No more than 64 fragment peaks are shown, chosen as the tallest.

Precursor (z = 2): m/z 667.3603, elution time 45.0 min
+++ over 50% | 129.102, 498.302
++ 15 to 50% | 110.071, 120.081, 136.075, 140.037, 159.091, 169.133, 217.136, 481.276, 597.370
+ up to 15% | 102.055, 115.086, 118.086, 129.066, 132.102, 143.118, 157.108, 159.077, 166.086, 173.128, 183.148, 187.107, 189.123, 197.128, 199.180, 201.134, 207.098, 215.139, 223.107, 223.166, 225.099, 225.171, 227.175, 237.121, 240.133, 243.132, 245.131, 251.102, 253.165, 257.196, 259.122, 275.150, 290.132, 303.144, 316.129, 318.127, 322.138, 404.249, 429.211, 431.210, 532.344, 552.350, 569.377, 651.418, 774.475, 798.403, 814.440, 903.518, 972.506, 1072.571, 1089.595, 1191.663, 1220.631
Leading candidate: LMWELEKKSAV, 0.99
Mods: none | Calculated monoisotopic mass: 1332.7112 Da | Error: -3.8 ppm | Bonds covered: 8 of 10 | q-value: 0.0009 | Protein: Eukaryotic translation initiation factor 3 subunit H (EIF3H, O15372) | Location: 214-224 | Species: Homo sapiens | Observed mass: 1332.706 Da | Stretches of unproven order: L5-E6, K8-S9
Ion assignments: Imm-E (102.055); y1 (118.086); Imm-W (159.091); y2 (189.123); a2 (217.136); b2 (245.131); y4 (404.249); b3 (431.210); y5 (532.344); y7 (774.475); y8 (903.518); y9-NH3 (1072.571); y9 (1089.595); y10 (1220.631)

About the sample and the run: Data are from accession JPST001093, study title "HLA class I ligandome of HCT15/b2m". Sample source (organism): Homo sapiens. Enzyme field: none; sample not digested. These spectra were measured on Q Exactive.